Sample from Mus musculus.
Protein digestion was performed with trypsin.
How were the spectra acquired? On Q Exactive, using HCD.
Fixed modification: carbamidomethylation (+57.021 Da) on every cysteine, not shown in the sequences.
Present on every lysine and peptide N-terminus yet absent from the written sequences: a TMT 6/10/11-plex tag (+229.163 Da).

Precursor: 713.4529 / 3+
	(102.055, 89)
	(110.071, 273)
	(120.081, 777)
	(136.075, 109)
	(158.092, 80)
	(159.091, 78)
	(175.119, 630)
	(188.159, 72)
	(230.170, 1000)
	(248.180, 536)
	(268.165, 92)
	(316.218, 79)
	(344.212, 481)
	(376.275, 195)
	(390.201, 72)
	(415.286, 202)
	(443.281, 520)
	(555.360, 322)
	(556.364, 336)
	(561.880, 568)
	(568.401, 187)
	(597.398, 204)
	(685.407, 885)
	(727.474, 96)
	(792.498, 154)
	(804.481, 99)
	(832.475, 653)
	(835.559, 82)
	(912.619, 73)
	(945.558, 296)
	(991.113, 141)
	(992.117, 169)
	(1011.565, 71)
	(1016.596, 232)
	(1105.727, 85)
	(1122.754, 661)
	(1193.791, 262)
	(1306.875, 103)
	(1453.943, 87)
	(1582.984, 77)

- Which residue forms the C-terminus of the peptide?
  That is arginine (R).

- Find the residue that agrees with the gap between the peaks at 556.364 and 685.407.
  Between the peaks lies a gap of 129.043, matching glutamate (E), for which the residue mass is 129.043.

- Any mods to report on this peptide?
  No modifications to list.

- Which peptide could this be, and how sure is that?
  NVIEFLAPLKPVAIR - near certain, 99%

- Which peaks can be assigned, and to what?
  102.06 immonium E, 120.08 immonium F, 158.09 y1-NH3, 175.12 y1, 230.17 cleaved tag, 268.17 internal PVA, 316.22 a1, 344.21 b1, 390.20 internal IEF, 415.29 a2, 443.28 b2, 555.36 y5, 556.36 b3, 561.88 y8++, 568.40 internal PLK, 597.40 y9++, 685.41 b4, 727.47 y11++, 792.50 b10++, 804.48 a5, 832.48 b5, 835.56 internal PLKPVA, 912.62 y6, 945.56 b6, 1016.60 b7, 1105.73 y8-NH3, 1122.75 y8, 1193.79 y9, 1306.88 y10, 1453.94 y11, 1582.98 y12